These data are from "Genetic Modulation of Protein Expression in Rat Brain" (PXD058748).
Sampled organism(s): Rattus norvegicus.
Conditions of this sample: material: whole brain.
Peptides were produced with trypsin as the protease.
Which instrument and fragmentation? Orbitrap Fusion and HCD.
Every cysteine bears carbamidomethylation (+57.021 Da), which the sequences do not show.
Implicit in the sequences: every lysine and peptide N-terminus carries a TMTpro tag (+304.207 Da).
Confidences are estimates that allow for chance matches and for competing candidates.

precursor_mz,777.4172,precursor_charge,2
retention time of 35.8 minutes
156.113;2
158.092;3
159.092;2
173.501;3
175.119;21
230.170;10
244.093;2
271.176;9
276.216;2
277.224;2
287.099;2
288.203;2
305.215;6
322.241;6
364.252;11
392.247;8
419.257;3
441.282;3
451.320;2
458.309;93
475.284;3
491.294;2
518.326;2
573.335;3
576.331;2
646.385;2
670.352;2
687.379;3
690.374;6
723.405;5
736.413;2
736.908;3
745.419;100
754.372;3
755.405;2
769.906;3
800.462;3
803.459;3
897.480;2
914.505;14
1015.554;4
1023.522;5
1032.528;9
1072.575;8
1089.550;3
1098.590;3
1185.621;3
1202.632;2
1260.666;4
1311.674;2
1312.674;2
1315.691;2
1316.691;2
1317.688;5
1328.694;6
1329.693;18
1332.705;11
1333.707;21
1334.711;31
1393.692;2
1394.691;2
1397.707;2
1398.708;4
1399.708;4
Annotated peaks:
mz,ion
175.119,y1
288.203,y2
458.309,y4
573.335,y5
687.379,y6
800.462,y7
914.505,y8
1015.554,y9
392.247,b1
754.372,b4
158.092,y1-17
271.176,y2-17
441.282,y4-17
670.352,y6-17
897.480,y8-17
1098.590,y10-64
475.284,b2-64
576.331,b3-64
690.374,b4-64
803.459,b5-64
1032.528,b7-64
1089.550,b8-64
1202.632,b9-64
364.252,a1
745.419,precursor-64^2+
287.099,internal NDG
305.215,tag ion
Proposed peptide: SM(+15.99)TNINDGLLR
ID confidence: 99%
PTMs: oxidation on M2
Elemental formula: C58[13C]7H113N17[15N]2O22S
Monoisotopic mass: 1552.8204 Da
Precursor error: -0.3 ppm
Intensity explained: 63%
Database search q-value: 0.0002
Source protein: Inter-alpha-trypsin inhibitor heavy chain H3 (Itih3, Q63416)
Location: 358-368
Residues whose order the peaks leave open: G8-L9